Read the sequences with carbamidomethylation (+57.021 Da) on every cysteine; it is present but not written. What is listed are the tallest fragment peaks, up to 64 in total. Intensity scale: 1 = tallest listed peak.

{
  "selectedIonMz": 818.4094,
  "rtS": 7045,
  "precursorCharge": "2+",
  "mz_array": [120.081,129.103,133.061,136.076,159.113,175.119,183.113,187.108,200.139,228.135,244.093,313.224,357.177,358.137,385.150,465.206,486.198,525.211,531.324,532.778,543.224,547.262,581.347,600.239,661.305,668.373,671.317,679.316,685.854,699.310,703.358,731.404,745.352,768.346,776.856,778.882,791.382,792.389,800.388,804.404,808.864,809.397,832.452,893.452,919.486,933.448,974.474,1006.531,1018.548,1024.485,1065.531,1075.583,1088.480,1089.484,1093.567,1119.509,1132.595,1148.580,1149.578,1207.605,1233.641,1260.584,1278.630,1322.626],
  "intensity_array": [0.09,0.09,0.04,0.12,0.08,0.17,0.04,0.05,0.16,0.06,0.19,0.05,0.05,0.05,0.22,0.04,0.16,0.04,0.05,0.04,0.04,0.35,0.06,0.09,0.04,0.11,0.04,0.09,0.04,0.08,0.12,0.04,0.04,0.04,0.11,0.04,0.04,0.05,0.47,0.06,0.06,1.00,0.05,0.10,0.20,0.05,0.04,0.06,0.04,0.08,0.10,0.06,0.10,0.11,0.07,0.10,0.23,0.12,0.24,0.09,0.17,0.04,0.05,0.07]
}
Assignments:
  809.397 precursor-H2O 2+
  547.262 y4-H2O
  175.119 y1
  893.452 y7
  1207.605 y10
  679.316 y5
  159.113 a2
  1093.567 y9
  1006.531 y8
  187.108 b2
  661.305 y5-H2O
Candidates:
- SVGNANSLTINW[Oxidation]TSR	70%
Precursor neutral mass: 1634.804 Da

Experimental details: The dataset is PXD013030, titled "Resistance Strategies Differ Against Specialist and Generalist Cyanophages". Recorded for this sample: organism: Synechococcus; treatment: cyanophage infection. The proteins had been digested by trypsin. Instrument and fragmentation method: Q Exactive, HCD.